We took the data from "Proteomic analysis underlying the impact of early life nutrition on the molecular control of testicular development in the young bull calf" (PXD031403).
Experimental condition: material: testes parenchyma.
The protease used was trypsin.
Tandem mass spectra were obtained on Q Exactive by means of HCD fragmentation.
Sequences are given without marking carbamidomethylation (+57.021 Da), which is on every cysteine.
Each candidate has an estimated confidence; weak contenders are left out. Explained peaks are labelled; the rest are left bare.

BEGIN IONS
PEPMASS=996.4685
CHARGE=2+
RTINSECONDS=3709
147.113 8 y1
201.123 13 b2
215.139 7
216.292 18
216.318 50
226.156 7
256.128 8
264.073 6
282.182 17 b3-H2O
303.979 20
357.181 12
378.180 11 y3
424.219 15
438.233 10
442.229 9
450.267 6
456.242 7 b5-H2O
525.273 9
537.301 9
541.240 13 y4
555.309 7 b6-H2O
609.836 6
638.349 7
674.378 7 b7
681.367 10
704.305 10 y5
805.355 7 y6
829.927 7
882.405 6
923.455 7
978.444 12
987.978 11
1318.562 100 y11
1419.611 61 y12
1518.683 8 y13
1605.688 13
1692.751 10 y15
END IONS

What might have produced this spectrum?
LSVSSVTPEDTATYYCAK
Assignment confidence: high

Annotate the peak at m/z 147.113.
The peak at m/z 147.113 is assigned to y1, which represents the last residue (K), charge 1+.